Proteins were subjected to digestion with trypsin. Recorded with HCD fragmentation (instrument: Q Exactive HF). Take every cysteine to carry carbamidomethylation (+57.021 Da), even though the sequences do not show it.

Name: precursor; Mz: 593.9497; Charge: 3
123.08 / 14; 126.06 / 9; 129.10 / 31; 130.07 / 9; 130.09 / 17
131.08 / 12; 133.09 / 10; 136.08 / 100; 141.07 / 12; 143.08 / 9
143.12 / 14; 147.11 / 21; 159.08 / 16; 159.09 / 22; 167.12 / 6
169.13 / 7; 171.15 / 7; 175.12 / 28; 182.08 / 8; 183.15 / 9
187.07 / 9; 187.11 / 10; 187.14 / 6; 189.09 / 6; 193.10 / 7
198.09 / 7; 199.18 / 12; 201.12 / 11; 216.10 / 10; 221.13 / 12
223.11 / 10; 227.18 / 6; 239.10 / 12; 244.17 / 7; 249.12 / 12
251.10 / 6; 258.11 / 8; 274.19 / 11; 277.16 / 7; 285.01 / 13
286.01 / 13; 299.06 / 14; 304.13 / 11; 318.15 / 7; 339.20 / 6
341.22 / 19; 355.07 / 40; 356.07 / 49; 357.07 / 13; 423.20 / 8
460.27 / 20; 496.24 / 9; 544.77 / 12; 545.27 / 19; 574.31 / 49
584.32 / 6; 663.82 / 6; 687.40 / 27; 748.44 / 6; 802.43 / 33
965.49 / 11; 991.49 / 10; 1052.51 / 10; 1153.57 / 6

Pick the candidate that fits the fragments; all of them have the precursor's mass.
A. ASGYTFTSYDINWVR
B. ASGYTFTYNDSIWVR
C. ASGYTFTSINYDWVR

A fits best. How many b and y ions does each candidate match? 11 for A, 7 for B and 8 for C.

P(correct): 99%
Explained peaks:
a2 131.08
imm Y 136.08
b2-H2O 141.07
b2 159.08
imm W 159.09
y1 175.12
b3-H2O 198.09
b3 216.10
y2 274.19
y3 460.27
y4 574.31
y5 687.40
y6 802.43
y7 965.49
y8 1052.51
y9 1153.57